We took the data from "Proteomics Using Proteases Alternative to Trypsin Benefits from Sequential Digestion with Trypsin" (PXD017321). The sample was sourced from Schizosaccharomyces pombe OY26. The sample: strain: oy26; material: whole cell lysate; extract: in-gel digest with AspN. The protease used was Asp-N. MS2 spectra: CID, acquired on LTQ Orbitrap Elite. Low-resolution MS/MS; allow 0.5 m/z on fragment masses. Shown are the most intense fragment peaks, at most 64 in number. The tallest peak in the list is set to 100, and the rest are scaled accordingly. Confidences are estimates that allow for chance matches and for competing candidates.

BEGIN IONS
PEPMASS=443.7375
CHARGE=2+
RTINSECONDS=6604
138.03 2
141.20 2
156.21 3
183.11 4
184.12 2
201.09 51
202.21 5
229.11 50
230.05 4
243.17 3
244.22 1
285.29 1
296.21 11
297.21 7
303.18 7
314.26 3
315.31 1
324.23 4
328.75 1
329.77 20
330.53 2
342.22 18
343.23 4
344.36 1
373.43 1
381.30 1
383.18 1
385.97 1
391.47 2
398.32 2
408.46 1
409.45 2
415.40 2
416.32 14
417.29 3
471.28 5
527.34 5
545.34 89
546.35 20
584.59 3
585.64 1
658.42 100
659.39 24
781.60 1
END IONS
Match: DLIELFH, 99%
Mods: none; Theoretical neutral mass: 885.4596 Da; Precursor mass error: +0.9 ppm; From protein: Farnesyl pyrophosphate synthase (fps1, O14230); Residues: 147-153; Organism: Schizosaccharomyces pombe; Measured neutral mass: 885.460 Da; Order not fixed by the main ion series: D1-L2
Annotated peaks: y1 at 156.21 | a2 at 201.09 | b2 at 229.11 | y2 at 303.18 | a3 at 314.26 | b3-H2O at 324.23 | y5²⁺ at 329.77 | b3 at 342.22 | y3-H2O at 398.32 | y3 at 416.32 | y3 iso1 at 417.29 | b4 at 471.28 | y4-H2O at 527.34 | y4 at 545.34 | y4 iso1 at 546.35 | y5 at 658.42 | y5 iso1 at 659.39